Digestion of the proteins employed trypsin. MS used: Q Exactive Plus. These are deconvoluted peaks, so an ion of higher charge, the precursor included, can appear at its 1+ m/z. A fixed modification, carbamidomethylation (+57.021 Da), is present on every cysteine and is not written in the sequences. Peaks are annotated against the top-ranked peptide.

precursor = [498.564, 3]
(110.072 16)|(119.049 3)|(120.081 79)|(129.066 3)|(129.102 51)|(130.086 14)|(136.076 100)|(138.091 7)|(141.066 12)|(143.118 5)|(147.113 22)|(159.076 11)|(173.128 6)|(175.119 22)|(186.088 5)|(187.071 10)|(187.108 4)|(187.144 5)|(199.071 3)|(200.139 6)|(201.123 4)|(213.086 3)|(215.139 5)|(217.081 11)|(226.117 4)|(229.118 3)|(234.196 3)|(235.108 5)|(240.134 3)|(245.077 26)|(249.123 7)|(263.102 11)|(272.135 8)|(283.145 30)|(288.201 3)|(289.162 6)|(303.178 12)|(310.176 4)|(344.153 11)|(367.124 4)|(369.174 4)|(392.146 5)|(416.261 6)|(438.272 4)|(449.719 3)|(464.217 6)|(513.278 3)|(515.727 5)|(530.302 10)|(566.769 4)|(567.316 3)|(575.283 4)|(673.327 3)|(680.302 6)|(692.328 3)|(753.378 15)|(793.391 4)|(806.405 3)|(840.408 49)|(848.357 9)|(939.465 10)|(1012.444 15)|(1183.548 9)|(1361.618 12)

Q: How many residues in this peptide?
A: 12 amino acid residues.

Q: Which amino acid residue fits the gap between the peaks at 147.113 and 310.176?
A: That is a gap of 163.063, so it matches tyrosine (Y) (residue mass 163.063).

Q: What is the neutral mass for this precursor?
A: Subtract 1.00728 from the m/z and multiply the result by 3: 1492.670 Da.

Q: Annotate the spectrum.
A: 120.081 -> Imm-F, 129.102 -> y1-H2O+, 130.086 -> y1-NH3+, 136.076 -> Imm-Y, 147.113 -> y1+, 159.076 -> internal-GE-CO, 187.071 -> internal-GE, 187.108 -> internal-VS, 201.123 -> internal-EV-CO, 217.081 -> internal-DE-CO, 229.118 -> internal-EV, 235.108 -> internal-FD-CO, 245.077 -> internal-DE, 263.102 -> internal-FD, 283.145 -> a2+, 310.176 -> y2+, 392.146 -> internal-FDE, 438.272 -> y3+, 567.316 -> y4+, 753.378 -> y6+, 840.408 -> y7+, 1183.548 -> y10+

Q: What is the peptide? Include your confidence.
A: YFDEVSGEEKYK - confident, 99%

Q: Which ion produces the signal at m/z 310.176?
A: m/z 310.176 is y2+: the last 2 residues (YK), charge 1+.

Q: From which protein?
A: Ancillary SecYEG translocon subunit/Cell division coordinator CpoB TPR domain-containing protein (BKM63_12280, A0A1J7BRK3), residues 196 to 207; number of other genes with the same peptide: 1.

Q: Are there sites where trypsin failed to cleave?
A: 1, after K10.